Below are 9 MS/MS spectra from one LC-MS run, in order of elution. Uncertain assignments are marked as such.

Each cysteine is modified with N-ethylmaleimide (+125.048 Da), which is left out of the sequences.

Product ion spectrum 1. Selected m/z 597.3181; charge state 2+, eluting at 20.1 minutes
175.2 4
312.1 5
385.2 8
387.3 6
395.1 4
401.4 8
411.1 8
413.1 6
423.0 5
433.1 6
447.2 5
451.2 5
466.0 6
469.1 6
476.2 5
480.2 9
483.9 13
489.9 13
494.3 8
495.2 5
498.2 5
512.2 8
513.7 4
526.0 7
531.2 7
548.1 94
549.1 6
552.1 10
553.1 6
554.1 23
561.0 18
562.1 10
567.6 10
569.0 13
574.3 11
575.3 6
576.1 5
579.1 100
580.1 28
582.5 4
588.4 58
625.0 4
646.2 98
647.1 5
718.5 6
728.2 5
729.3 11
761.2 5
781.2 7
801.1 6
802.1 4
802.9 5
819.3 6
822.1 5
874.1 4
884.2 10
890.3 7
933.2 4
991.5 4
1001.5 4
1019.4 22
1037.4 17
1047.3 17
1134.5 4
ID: RYLDGLTAER
How sure: fairly high, 95%
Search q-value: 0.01; Protein: Keratin, type II cytoskeletal 2 epidermal (KRT2, P35908); Position in protein: 238-247; Measured neutral mass: 1192.622 Da; Order taken from the database: Y2-L3, G5-L6
Peak identities: y1 175.2, y4 476.2, y6 646.2, y7 761.2, y9 1037.4, b3 433.1, b4 548.1, b6 718.5, b7 819.3, b8 890.3, b9 1019.4, b4-NH3 531.2, b9-H2O 1001.5, prec-H2O^2 588.4, b4 M+1 549.1, y6 M+1 647.1

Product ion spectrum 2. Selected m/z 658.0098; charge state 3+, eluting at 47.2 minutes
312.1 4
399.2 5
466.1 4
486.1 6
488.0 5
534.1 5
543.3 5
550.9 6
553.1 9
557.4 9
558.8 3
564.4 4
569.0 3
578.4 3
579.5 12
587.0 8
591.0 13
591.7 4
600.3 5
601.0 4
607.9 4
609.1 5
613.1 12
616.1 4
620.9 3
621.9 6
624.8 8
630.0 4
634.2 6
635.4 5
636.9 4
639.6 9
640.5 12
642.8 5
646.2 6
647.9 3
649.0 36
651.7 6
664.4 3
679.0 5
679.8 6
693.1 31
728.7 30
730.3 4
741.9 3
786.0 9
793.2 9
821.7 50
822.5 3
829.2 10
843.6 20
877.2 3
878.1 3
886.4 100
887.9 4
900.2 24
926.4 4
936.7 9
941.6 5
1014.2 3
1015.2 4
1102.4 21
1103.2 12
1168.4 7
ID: VTEGEAGGITQHIGAYQIK
How sure: fairly high, 95%
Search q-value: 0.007; Measured neutral mass: 1971.008 Da; Order taken from the database: V1-T2, G4-E5, G7-H12, I13-K19
Peak identities: y13^2 693.1, y14^2 728.7, y16^2 821.7, y17^2 886.4, b6 587.0, b12^2 591.0, b16^2 or y15^2 793.2

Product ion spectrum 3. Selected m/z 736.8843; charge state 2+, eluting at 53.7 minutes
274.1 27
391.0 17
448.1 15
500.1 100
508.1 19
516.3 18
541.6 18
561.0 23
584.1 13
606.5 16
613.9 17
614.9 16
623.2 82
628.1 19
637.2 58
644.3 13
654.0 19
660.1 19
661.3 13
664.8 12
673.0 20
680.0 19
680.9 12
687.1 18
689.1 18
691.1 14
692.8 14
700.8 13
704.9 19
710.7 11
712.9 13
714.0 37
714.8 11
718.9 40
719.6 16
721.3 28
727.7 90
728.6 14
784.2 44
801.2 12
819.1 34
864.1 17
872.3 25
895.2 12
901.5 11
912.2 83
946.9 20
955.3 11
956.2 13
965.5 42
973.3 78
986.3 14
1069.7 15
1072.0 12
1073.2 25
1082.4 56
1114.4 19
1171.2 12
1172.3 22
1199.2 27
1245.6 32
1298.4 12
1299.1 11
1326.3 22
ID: NLYGIQFHPEVR
How sure: high, 98%
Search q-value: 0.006; Measured neutral mass: 1471.754 Da; Order taken from the database: P9-E10
Peak identities: y2 274.1, y4 500.1, y5 637.2, y6 784.2, y7 912.2, y9 1082.4, y9^2 541.6, y10 1245.6, y10^2 623.2, y11^2 680.0, b3 391.0, b4 448.1, b5 561.0, b6 689.1, b8 973.3, b11 1298.4, y7-NH3 895.2, b8-H2O 955.3, b8-NH3 956.2, prec-H2O^2 727.7

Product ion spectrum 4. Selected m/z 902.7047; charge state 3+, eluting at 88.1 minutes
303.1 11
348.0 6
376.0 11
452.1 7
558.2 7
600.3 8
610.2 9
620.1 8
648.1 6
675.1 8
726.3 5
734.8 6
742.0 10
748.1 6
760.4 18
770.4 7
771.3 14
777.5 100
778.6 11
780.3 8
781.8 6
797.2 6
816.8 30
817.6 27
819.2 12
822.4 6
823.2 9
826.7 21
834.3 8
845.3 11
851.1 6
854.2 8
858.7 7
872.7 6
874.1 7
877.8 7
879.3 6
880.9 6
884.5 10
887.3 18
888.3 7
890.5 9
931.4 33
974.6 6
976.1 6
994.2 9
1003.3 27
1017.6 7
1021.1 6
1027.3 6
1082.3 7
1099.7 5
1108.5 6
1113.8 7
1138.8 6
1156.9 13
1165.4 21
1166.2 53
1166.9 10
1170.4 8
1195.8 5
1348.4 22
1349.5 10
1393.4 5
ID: CFPCGSGGCPQMGHYADRYPGK
How sure: fairly high, 90%
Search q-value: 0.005; Protein: Pancreatic triacylglycerol lipase (Pnlip, Q6P8U6); Position in protein: 313-334; Measured neutral mass: 2705.092 Da; Order taken from the database: C1-F2, P3-C4, G5-S6, G7-C9, P10-Q11, M12-G21
Peak identities: y11^2 648.1, y13^2 760.4, y16^2 931.4, y18^2 1003.3, y20^2 1166.2, b2 376.0, b6 845.3, b21^3 854.2, y19-H2O^2 1108.5, y20-H2O^2 1156.9, a2 348.0

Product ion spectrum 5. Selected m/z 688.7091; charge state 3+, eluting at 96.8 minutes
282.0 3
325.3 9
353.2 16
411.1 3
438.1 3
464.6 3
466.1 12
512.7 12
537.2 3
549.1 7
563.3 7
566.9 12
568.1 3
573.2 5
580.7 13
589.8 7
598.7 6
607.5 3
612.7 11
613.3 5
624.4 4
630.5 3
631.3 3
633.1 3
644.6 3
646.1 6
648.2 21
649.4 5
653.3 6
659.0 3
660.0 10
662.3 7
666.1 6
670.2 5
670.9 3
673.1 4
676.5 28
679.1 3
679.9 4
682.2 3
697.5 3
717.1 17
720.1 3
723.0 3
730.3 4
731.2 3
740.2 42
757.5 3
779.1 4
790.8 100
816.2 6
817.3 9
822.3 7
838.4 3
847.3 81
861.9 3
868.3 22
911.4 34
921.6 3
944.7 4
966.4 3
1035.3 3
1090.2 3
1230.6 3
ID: ELGALTVGVVTRPFGFEGSK
How sure: high, 99%
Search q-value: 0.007; Measured neutral mass: 2063.105 Da; Order taken from the database: E1-L2, G3-A4, V7-V9, T11-R12, P13-F14, G15-K20
Peak identities: y6 624.4, y8 868.3, y10^2 563.3, y11^2 612.7, y14^2 740.2, y15^2 790.8, y16^2 847.3, y18^2 911.4, b4-H2O 353.2, b5-H2O 466.1, b10-H2O 921.6, y9^2 or b11-NH3^2 512.7

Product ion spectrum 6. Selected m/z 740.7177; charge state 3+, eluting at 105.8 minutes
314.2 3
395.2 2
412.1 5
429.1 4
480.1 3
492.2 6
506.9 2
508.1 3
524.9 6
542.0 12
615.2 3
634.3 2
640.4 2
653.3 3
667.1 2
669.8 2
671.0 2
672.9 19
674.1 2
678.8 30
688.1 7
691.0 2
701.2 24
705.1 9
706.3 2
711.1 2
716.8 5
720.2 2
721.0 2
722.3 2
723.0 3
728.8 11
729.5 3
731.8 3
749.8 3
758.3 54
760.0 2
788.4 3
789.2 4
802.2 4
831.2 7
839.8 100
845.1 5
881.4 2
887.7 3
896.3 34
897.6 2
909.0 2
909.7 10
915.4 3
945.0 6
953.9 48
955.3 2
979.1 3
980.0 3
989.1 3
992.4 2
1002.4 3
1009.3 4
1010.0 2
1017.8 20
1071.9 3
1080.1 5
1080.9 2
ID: ANQDLYNGDFVPLLESIRR
How sure: high, 99%
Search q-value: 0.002; Measured neutral mass: 2219.131 Da; Order taken from the database: A1-N2, F10-R19
Peak identities: y10^2 615.2, y11^2 672.9, y12^2 701.2, y13^2 758.3, y14^2 839.8, y15^2 896.3, y16^2 953.9, y17^2 1017.8, b4 429.1, b6 705.1, b4-NH3 412.1, b6-NH3 688.1, b7-NH3 802.2, b5 or y9^2 542.0, b6 M+1 706.3

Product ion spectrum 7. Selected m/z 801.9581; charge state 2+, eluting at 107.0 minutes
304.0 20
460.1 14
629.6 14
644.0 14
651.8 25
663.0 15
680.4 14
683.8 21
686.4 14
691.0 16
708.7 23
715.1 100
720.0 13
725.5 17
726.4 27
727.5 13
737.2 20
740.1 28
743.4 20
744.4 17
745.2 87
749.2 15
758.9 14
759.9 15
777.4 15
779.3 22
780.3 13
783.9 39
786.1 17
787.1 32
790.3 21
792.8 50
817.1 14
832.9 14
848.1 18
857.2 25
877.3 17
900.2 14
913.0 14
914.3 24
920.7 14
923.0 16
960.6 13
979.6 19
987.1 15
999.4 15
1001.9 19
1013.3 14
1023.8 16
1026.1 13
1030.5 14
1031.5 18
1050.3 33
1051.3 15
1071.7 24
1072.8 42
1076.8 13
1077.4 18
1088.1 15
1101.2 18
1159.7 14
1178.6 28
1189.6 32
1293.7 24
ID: IPVDTYNNILTVLK
How sure: fairly high, 85%
Lower-ranked matches: anything else [very low, 15%]
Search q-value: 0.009; Protein: Vacuolar protein sorting-associated protein 35 (Vps35, Q9EQH3); Position in protein: 404-417; Measured neutral mass: 1601.902 Da; Order taken from the database: P2-V3, Y6-N8, T11-K14
Peak identities: y4 460.1, y6 686.4, y9 1077.4, y10 1178.6, y11 1293.7, y13^2 745.2, b9 1030.5, prec-H2O^2 792.8

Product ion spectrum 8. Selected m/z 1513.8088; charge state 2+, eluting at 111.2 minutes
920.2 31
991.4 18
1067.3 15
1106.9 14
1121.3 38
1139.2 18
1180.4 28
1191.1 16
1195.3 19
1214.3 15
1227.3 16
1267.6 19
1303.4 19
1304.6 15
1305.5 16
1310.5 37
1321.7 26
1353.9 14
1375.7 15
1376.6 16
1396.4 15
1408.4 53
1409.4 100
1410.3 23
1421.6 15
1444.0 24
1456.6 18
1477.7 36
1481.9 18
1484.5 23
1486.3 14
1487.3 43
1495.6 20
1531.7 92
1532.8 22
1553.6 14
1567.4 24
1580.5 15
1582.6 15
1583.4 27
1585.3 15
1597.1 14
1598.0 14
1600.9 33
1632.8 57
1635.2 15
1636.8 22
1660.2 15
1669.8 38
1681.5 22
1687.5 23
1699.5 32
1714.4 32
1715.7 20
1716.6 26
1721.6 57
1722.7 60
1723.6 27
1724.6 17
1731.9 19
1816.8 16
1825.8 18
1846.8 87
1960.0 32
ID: LAGDAGAGDILLLDVTPLSLSIETMGGVATR
How sure: medium, 70%
Lower-ranked matches: anything else [very low, 30%]
Measured neutral mass: 3025.603 Da
Peak identities: y11 1121.3, y13 1321.7, y15 1531.7, y16 1632.8, y17 1731.9, y18 1846.8, y19 1960.0, y29^2 1421.6, b12 1067.3, b13 1180.4, b16 1495.6, b15-H2O 1376.6, b16-H2O 1477.7, a14 1267.6, y15 M+1 1532.8

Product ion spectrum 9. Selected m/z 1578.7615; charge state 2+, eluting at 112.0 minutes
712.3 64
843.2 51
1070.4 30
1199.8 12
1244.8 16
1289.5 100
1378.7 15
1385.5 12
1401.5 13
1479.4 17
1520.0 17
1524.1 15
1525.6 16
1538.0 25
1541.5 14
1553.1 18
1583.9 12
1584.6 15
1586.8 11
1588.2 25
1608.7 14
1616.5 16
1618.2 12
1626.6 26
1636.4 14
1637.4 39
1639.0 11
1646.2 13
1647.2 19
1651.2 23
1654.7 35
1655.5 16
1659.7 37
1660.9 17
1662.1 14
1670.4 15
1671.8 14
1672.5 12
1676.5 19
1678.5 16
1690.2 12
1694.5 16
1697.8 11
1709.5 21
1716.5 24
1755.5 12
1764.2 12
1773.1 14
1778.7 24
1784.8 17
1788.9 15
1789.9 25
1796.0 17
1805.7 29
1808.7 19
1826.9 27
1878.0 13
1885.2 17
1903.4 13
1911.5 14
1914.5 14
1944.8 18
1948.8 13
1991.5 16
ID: [Gln->pyro-Glu]-QIEEATGNNPLEVFETAMENIMPVLEVR
How sure: fairly high, 90%
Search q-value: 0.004; Measured neutral mass: 3155.508 Da; Order taken from the database: Q1-E12, N20-I21, M22-R28
Peak identities: y7 843.2, y9 1070.4, y10 1199.8, y12 1401.5, y15 1778.7, y16 1878.0, b13 1378.7, b14 1525.6, b15 1654.7, b17 1826.9, b17-H2O 1808.7, y6 or b7 712.3, b15 M+1 1655.5

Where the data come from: The proteins were cleaved with trypsin. The instrument in this experiment was Orbitrap Fusion Lumos; ions were fragmented by CID. Fragments were measured at unit resolution, so match them within 0.5 m/z.